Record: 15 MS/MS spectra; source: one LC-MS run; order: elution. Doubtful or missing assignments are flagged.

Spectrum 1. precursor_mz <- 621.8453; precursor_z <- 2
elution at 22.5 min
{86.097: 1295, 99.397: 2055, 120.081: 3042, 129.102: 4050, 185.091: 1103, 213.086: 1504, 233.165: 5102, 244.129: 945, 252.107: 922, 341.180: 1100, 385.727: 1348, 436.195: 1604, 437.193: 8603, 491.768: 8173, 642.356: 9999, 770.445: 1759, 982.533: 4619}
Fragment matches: 86.097 (immonium L/I); 120.081 (immonium F); 185.091 (int. PD-CO); 213.086 (int. PD); 233.165 (a(2)); 244.129 (int. DK); 341.180 (b(6)-NH3²⁺); 385.727 (y(7)²⁺); 491.768 (y(9)²⁺); 642.356 (y(6)); 770.445 (y(7)); 982.533 (y(9))
Match: FLPDKPEAVAR
Match confidence: high
Lower-ranked matches: none found

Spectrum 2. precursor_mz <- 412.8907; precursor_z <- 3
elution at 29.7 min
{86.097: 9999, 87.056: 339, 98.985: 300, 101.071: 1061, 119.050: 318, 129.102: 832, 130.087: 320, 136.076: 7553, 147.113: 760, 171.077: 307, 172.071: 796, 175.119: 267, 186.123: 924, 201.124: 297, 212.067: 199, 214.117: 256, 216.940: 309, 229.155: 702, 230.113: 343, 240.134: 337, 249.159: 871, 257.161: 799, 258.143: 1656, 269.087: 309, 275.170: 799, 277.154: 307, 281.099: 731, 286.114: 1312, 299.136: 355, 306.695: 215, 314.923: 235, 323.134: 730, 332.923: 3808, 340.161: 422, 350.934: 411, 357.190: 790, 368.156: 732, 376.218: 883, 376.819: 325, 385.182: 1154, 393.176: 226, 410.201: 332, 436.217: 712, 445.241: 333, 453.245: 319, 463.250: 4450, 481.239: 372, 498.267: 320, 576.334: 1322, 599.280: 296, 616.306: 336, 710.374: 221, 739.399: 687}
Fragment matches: 86.097 (immonium L/I); 87.056 (immonium N); 101.071 (immonium Q); 129.102 (y(1)-H2O); 130.087 (y(1)-NH3); 136.076 (immonium Y); 147.113 (y(1)); 172.071 (b(2)); 186.123 (int. NV-CO); 201.124 (int. IS); 214.117 (int. NV); 230.113 (int. TQ); 249.159 (int. LY-CO); 257.161 (y(2)-H2O); 258.143 (y(2)-NH3); 269.087 (b(3)-NH3); 275.170 (y(2)); 277.154 (int. LY); 286.114 (b(3)); 357.190 (a(4)); 368.156 (b(4)-NH3); 376.218 (y(3)); 385.182 (b(4)); 445.241 (y(4)-H2O); 463.250 (y(4)); 481.239 (b(5)-NH3); 498.267 (b(5)); 576.334 (y(5)); 739.399 (y(6))
Match: GNNVLYISTQK
Match confidence: very high
Lower-ranked matches: none found

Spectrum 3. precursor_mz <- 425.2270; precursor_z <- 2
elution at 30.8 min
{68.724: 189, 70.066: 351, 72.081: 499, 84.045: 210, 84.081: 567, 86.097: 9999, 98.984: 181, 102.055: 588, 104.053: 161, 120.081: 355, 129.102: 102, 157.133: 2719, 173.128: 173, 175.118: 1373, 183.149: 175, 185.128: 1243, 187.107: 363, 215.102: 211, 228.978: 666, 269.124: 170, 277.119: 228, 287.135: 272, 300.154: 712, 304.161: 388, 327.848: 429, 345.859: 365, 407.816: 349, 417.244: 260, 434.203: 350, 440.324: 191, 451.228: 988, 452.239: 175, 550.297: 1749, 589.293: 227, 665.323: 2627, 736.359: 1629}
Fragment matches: 72.081 (immonium V); 84.045 (immonium E-H2O); 86.097 (immonium L/I); 102.055 (immonium E); 120.081 (immonium F); 157.133 (a(2)); 175.118 (y(1)); 185.128 (b(2)); 187.107 (int. DV-CO); 215.102 (int. DV); 277.119 (int. FE); 287.135 (y(2)-NH3); 300.154 (b(3)); 304.161 (y(2)); 434.203 (y(3)-NH3); 451.228 (y(3)); 550.297 (y(4)); 665.323 (y(5)); 736.359 (y(6))
Match: LADVFER
Match confidence: very high
Lower-ranked matches: none found

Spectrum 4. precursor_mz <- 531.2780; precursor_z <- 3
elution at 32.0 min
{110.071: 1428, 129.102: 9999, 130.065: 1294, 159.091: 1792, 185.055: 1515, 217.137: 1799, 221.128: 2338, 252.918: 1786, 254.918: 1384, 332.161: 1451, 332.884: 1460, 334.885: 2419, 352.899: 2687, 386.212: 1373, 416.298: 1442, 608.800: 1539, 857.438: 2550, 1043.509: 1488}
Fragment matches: 110.071 (immonium H); 129.102 (y(1)-H2O); 159.091 (immonium W); 416.298 (y(3)); 857.438 (y(7)); 1043.509 (y(8))
Match: KTFTAWCNSHLRK
Match confidence: high
Lower-ranked matches: none found

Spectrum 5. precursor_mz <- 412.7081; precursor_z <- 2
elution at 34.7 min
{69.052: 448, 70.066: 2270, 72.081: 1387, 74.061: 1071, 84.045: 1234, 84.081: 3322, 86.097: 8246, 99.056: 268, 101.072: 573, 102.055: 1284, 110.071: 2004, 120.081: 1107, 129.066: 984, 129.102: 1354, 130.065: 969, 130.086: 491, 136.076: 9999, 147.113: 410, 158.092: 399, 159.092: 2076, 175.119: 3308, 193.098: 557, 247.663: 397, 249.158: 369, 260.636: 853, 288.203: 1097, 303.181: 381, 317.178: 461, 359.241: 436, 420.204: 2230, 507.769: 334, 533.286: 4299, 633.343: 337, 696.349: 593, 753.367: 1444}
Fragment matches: 86.097 (immonium L/I); 101.072 (a(2)); 129.066 (b(2)); 136.076 (immonium Y); 158.092 (y(1)-NH3); 175.119 (y(1)); 420.204 (y(3)); 533.286 (y(4)); 696.349 (y(5)); 753.367 (y(6))
Match: AGYLNMR
Match confidence: very high
Lower-ranked matches: none found

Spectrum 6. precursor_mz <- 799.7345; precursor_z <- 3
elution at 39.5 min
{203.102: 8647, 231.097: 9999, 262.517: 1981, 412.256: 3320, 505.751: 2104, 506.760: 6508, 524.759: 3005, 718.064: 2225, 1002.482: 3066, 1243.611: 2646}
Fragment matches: 203.102 (a(2)); 231.097 (b(2)); 412.256 (y(4)); 1002.482 (y(11))
Match: TEETSTAQALIHLSGSASSNPPAK
Match confidence: low
Lower-ranked matches: none found

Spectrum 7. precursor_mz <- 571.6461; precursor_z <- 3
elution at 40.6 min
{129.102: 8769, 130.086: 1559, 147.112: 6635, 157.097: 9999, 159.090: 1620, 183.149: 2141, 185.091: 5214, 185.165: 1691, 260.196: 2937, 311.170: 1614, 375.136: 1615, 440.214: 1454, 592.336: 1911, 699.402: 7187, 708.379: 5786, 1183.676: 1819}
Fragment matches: 129.102 (y(1)-H2O); 130.086 (y(1)-NH3); 147.112 (y(1)); 157.097 (a(2)); 185.091 (b(2)); 260.196 (y(2)); 311.170 (int. PNV); 440.214 (int. PNVE); 592.336 (y(10)²⁺); 699.402 (y(6)); 708.379 (y(12)²⁺); 1183.676 (y(10))
Match: SPLTMDQIKPNVELK
Match confidence: high
Lower-ranked matches: none found

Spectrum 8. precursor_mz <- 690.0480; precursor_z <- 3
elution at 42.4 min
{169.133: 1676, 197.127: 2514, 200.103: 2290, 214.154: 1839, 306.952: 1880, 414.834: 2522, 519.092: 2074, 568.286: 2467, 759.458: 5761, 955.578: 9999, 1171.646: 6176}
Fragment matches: 169.133 (int. PV-CO); 197.127 (int. PV); 200.103 (int. QA); 214.154 (a(2)); 759.458 (y(6)); 955.578 (y(8)); 1171.646 (y(10))
Match: QLQSQAQISEPVLEELKK
Match confidence: low
Lower-ranked matches: none found

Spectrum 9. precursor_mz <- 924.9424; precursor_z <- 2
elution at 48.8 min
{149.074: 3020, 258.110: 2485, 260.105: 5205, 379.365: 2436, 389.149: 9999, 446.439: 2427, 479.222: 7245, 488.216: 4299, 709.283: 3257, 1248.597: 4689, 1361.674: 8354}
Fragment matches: 258.110 (int. QE); 260.105 (b(2)); 389.149 (b(3)); 479.222 (y(5)); 488.216 (b(4)); 709.283 (y(7)); 1248.597 (y(12)); 1361.674 (y(13))
Match: MQEVIANLQIDDGSGMK
Match confidence: high
Lower-ranked matches: none found

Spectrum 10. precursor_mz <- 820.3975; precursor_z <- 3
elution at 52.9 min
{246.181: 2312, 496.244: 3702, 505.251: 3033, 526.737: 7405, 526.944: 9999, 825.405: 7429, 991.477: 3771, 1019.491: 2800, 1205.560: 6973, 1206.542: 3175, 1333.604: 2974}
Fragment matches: 246.181 (y(2)); 825.405 (b(9)); 1019.491 (y(9)); 1205.560 (y(11)); 1333.604 (y(12))
Match: NPATGEALATTVQGEEEDVETAVK
Match confidence: low
Lower-ranked matches: none found

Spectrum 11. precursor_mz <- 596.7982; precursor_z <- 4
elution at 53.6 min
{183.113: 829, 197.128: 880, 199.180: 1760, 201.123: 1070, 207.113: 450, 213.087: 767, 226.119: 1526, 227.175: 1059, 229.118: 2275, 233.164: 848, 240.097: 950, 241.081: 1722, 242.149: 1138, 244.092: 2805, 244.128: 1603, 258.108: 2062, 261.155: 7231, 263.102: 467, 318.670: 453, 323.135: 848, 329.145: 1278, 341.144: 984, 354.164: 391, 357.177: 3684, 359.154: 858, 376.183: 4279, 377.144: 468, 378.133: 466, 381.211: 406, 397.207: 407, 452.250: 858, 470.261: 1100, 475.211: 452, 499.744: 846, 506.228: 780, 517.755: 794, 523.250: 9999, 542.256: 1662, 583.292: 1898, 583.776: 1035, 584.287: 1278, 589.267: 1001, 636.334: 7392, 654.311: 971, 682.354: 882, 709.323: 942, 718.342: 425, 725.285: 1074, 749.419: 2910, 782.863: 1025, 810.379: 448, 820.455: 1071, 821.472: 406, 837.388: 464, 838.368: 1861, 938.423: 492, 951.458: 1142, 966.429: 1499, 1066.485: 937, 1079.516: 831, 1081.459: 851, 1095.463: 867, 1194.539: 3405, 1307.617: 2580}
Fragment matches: 199.180 (int. LI-CO); 201.123 (a(2)); 227.175 (int. LI); 229.118 (b(2)); 240.097 (int. QE-H2O); 242.149 (int. QL); 244.092 (int. DQ); 244.128 (y(2)-NH3); 258.108 (int. QE); 261.155 (y(2)); 263.102 (int. FD); 318.670 (y(5)²⁺); 329.145 (int. QEA); 357.177 (b(3)); 359.154 (y(3)-NH3); 376.183 (y(3)); 377.144 (int. FDN); 452.250 (b(4)-H2O); 470.261 (b(4)); 506.228 (y(4)-NH3); 523.250 (y(4)); 636.334 (y(5)); 654.311 (b(11)²⁺); 718.342 (b(12)²⁺); 749.419 (y(6)); 782.863 (b(13)²⁺); 820.455 (y(7)); 938.423 (b(8)); 1066.485 (b(9)); 1194.539 (b(10)); 1307.617 (b(11))
Match: IDQLESDHQQIQEALIFDNK
Match confidence: very high
Lower-ranked matches: none found

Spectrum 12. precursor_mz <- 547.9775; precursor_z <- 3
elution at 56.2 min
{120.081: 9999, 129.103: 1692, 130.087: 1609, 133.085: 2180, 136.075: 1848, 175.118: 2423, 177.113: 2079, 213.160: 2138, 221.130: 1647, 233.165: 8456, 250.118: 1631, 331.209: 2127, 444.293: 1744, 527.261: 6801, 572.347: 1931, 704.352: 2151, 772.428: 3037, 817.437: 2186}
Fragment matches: 175.118 (y(1)); 213.160 (b(2)); 331.209 (y(3)); 444.293 (y(4)); 572.347 (y(5)); 772.428 (y(7))
Match: VLELATTAAAEQLGVR
Match confidence: high
Lower-ranked matches: none found

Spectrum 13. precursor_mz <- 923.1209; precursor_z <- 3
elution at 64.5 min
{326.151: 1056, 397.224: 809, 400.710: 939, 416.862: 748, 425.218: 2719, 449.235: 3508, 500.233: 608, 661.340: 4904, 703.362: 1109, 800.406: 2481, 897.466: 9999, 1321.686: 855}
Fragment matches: 326.151 (int. PPM); 400.710 (y(8)²⁺); 425.218 (int. PPMV); 449.235 (y(9)²⁺); 500.233 (b(5)); 661.340 (y(13)²⁺); 703.362 (y(7)); 800.406 (y(8)); 897.466 (y(9)); 1321.686 (y(13))
Match: EADALLQSMGITSEPPMVPPPTSPSSK
Match confidence: low
Lower-ranked matches: none found

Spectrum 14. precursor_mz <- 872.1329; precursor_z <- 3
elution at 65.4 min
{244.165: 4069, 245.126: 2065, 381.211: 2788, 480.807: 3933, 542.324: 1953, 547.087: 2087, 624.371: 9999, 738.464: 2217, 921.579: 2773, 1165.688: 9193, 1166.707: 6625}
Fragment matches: 244.165 (y(2)); 245.126 (int. PF); 381.211 (int. PSPV); 624.371 (y(6)); 921.579 (y(9)); 1165.688 (y(11))
Match: TKESPNSSDVVSFAPFALLPSPVPK
Match confidence: low
Lower-ranked matches: none found

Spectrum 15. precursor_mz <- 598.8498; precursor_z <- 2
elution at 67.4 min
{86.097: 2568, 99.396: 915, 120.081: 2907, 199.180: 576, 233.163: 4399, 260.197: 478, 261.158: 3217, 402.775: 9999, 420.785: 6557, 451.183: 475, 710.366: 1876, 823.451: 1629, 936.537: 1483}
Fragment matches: 86.097 (immonium L/I); 120.081 (immonium F); 233.163 (a(2)); 260.197 (y(2)); 261.158 (b(2)); 710.366 (y(6)); 823.451 (y(7)); 936.537 (y(8))
Match: FLLLTFSDLK
Match confidence: high
Lower-ranked matches: none found

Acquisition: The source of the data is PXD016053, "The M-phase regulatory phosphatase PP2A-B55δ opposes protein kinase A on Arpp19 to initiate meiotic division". Sample source (organism): Xenopus laevis. The study asks which phosphatase dephosphorylates Arpp19 at serine 109 to release Xenopus oocytes from prophase arrest in response to progesterone, and identifies PP2A-B55δ. Proteomic analysis by LC-MS/MS was used in support of this work. The protease used was trypsin. Measured on Q Exactive Plus.